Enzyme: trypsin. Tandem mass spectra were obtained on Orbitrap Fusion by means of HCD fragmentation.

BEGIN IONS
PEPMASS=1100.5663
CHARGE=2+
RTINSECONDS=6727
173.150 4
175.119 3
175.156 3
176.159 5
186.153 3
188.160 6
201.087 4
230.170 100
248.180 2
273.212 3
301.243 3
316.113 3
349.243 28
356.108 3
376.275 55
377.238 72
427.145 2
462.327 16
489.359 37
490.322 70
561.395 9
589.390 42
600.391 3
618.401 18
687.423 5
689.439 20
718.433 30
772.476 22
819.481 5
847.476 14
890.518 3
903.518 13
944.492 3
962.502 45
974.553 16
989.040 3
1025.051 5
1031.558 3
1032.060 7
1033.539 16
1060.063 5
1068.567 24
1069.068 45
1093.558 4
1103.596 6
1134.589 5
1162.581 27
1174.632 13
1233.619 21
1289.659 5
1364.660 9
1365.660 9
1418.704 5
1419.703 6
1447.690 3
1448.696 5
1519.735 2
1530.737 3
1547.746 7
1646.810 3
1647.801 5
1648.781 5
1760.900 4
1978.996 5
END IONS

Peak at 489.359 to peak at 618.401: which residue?
The separation is 129.042, consistent with glutamate (E) at residue mass 129.043.

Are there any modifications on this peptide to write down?
Yes, as follows: a TMT 6/10/11-plex tag on the N-terminus, oxidation on M11 and a TMT 6/10/11-plex tag on K15.

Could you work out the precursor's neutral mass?
2199.118 Da, from (m/z − 1.00728) × 2.

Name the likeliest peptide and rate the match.
(tmt)-FLVEEDAEAMM(ox)AELK(tmt) (good); else (tmt)-FLVEEDAEAM(ox)MAELK(tmt) (speculative)
Too few site-determining ions to place the modification firmly.

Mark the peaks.
201.087	int AE
230.170	tag ion
316.113	int EDA
349.243	a1
376.275	y1
377.238	b1
462.327	a2
489.359	y2
490.322	b2
561.395	a3
589.390	b3
600.391	y3-H2O
618.401	y3
689.439	y4
718.433	b4
772.476	y5-CH4SO
819.481	a5
847.476	b5
903.518	y6-CH4SO
944.492	b6-H2O
962.502	b6
974.553	y7-CH4SO
1033.539	b7
1068.567	precursor-CH4SO 2+
1069.068	precursor-CH4SO 2+ iso1
1103.596	y8-CH4SO
1134.589	a8
1162.581	b8
1174.632	y9-CH4SO
1233.619	b9
1289.659	y10-CH4SO
1364.660	b10
1365.660	b10 iso1
1418.704	y11-CH4SO
1419.703	y11-CH4SO iso1
1447.690	b11-CH4SO
1448.696	b11-CH4SO iso1
1547.746	y12-CH4SO
1646.810	y13-CH4SO
1647.801	y13-CH4SO iso1

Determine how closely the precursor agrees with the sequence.
theoretical_mz=1100.5677; error=-1.3 ppm.